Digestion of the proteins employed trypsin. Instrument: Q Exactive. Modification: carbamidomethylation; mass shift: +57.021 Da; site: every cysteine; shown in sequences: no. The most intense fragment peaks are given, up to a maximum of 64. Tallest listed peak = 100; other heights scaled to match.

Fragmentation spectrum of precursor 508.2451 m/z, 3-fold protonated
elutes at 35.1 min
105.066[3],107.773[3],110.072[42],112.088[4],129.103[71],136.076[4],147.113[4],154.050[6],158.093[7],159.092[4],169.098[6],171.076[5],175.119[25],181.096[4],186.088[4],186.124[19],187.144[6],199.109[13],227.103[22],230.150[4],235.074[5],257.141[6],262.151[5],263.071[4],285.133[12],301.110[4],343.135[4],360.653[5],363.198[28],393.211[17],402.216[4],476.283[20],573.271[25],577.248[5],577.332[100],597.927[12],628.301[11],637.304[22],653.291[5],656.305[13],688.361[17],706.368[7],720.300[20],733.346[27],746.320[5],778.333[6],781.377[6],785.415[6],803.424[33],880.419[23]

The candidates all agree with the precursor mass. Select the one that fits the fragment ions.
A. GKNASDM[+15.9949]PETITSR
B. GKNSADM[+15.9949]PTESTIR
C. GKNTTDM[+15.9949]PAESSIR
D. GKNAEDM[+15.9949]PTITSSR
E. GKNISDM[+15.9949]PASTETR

Selected: A, GKNASDM[+15.9949]PETITSR. Matching b and y ions: 12 for A, 10 for B, 3 for C, 4 for D and 3 for E.

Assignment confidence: 99%
Fragment ions:
* 577.332 = y5
* 803.424 = y7
* 363.198 = y3
* 733.346 = y13++
* 175.119 = y1
* 227.103 = int PE
* 476.283 = y4
* 720.300 = b7
* 186.124 = b2
* 393.211 = y7-H2O++
* 688.361 = y6-H2O
* 656.305 = b7-CH4SO
* 199.109 = int PE-CO
* 706.368 = y6
* 158.093 = y1-NH3
* 785.415 = y7-H2O
* 169.098 = b2-NH3
* 360.653 = b7++
* 235.074 = int DM[+15.9949]-CO
* 262.151 = y2
* 402.216 = y7++
* 186.088 = int NA
* 263.071 = int DM[+15.9949]
* 112.088 = imm R-NH3